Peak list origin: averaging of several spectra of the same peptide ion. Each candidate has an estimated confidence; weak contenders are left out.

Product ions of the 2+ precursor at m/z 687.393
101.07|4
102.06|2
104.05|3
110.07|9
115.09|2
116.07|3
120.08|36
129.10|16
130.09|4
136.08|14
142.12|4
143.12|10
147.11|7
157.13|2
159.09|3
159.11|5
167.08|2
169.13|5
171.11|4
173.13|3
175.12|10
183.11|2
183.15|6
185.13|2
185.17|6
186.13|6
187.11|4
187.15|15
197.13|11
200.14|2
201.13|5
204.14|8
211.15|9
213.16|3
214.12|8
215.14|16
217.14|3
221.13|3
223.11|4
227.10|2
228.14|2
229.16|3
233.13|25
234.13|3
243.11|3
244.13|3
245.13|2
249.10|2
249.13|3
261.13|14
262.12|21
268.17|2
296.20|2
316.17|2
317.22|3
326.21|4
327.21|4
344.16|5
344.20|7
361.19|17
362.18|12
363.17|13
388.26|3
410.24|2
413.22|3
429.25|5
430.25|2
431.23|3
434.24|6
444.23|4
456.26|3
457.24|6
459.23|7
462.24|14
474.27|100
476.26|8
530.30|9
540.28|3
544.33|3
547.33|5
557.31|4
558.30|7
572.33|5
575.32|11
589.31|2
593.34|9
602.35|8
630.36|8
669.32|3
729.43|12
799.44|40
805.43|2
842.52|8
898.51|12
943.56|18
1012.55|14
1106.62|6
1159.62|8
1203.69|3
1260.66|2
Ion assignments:
147.11,y1
204.14,y2
317.22,y3
388.26,y4
630.36,y6
729.43,y7
842.52,y8
943.56,y9
1106.62,y10
1203.69,y11
602.35,y11^2
171.11,b2
268.17,b3
431.23,b4
129.10,y1-18
130.09,y1-17
186.13,y2-18
187.11,y2-17
593.34,y11-18^2
413.22,b4-18
143.12,a2
101.07,Q immonium
136.08,Y immonium
Rank 1: GLPYS(me)IVNQALGK
Certainty: 0.99
Elemental formula: C63H104N16O18
Theoretical neutral mass: 1372.7715 Da
Matched intensity: 21%
Backbone bonds with an ion: 10 of 12
Species: Escherichia coli
Order not fixed by the main ion series: G1-L2, N8-Q9

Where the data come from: Taxonomy: Escherichia coli. The data were collected using HCD fragmentation.